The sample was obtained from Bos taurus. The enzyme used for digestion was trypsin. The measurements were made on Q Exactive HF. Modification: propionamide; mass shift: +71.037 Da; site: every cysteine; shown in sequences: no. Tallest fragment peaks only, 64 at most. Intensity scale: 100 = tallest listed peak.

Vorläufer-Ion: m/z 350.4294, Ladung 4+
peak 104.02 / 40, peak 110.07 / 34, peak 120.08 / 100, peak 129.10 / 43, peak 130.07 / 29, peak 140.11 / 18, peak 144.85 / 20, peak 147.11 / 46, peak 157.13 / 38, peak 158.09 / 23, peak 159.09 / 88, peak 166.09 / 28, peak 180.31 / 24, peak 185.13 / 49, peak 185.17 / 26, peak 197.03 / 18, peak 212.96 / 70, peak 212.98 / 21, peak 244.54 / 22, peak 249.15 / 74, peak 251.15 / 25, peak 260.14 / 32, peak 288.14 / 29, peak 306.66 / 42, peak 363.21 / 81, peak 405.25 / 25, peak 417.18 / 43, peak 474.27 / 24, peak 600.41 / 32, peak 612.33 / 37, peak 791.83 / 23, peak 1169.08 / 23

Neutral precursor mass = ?
1397.688 Da, which is the difference m/z − 1.00728 multiplied by 4.

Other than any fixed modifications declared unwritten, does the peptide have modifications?
No reportable modification.

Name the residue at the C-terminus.
Lysine (K)

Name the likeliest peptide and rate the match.
CLEAWLDGHRK
Est. probability: 0.99

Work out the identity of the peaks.
110.07 -> imm H; 129.10 -> y1-H2O; 147.11 -> y1; 159.09 -> imm W; 249.15 -> y4^2; 260.14 -> a2; 288.14 -> b2; 306.66 -> y5^2; 363.21 -> y6^2; 417.18 -> b3; 612.33 -> y5

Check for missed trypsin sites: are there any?
The missed-cleavage count is 1, with no cut after R10.

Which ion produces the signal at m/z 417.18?
Peak at m/z 417.18, assigned b3: the first 3 residues (CLE), charge 1+.

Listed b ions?
b2 and b3.

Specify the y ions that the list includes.
y1, y4, y5 and y6.